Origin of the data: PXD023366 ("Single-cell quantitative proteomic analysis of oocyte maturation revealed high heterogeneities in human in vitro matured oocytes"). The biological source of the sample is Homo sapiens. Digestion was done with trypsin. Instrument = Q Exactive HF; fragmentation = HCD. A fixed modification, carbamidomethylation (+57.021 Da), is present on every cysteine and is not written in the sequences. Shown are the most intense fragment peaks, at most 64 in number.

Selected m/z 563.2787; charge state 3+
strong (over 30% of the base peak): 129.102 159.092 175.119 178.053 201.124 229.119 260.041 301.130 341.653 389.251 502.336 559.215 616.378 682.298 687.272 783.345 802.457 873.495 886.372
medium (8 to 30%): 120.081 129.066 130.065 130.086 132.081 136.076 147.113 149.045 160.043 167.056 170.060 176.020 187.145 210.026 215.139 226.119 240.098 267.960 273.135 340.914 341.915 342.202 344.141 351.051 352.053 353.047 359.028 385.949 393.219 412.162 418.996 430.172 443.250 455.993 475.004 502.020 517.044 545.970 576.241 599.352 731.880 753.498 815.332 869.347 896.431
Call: HYEEQQAWNITLR (confidence 99%)
Molecular formula: C75H110N22O23; Matched intensity: 45%; Bond coverage: 10 of 12; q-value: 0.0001; Protein match: NACHT, LRR and PYD domains-containing protein 4 (NLRP4, Q96MN2); Measured neutral mass: 1686.814 Da
Peak annotations: 159.092: Imm-W; 616.378: y5; 802.457: y6; 301.130: b2; 175.119: y1; 687.272: b5; 389.251: y3; 559.215: b4; 502.336: y4; 873.495: y7; 886.372: b7; 815.332: b6; 215.139: internal IT; 412.162: b3-H2O; 344.141: b5^2; 273.135: a2; 430.172: b3; 136.076: Imm-Y; 187.145: internal IT-CO; 869.347: b7-NH3; 599.352: y5-NH3; 393.219: y6-NH3^2
Probably co-isolated: DLLTPCYSR, charge 2, m/z 562.78; its peaks: 229.119: b2; 342.202: b3; 443.250: b4; 682.298: y5; 783.345: y6; 896.431: y7